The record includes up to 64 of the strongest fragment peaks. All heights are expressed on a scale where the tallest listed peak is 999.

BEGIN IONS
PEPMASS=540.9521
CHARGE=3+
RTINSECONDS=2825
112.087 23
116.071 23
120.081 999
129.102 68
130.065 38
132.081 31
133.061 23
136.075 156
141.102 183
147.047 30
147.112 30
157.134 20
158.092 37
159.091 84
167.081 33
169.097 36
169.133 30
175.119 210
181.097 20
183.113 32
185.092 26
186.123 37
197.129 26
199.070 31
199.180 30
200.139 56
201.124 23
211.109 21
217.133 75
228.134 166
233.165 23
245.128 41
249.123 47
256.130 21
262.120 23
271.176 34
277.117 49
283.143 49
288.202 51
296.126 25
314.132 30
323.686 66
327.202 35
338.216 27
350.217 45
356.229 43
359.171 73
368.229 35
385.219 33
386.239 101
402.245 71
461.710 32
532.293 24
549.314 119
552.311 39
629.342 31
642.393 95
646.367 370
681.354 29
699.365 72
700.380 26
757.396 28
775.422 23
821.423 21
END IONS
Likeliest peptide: [Carbamidomethyl]-KSLPSEFEPFNLR (0.65) / K[Carbamidomethyl]SLPSEFEPFNLR (0.25)
Positional isomers that this scan does not fully resolve.
Marked peaks (best match):
- imm. R-NH3, 112.087
- imm. F, 120.081
- y1-NH3, 158.092
- internal-PS-H2O, 167.081
- y1, 175.119
- internal-SL-H2O, 183.113
- internal-PS, 185.092
- b1, 186.123
- internal-NL-CO, 200.139
- internal-SL, 201.124
- internal-PF-CO, 217.133
- internal-NL, 228.134
- internal-PF, 245.128
- internal-EF-CO, 249.123
- b2-NH3, 256.130
- internal-FN, 262.120
- y2-NH3, 271.176
- internal-EF, 277.117
- y2, 288.202
- internal-PSE-H2O, 296.126
- internal-PSE, 314.132
- y5++, 323.686
- internal-PFN, 359.171
- b3-H2O, 368.229
- y3-NH3, 385.219
- b3, 386.239
- y3, 402.245
- y4, 549.314
- b5-H2O, 552.311
- y5-NH3, 629.342
- y5, 646.367
- b6-H2O, 681.354
- b6, 699.365
- y6-H2O, 757.396

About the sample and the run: The digestion used trypsin. The spectra were recorded with HCD fragmentation.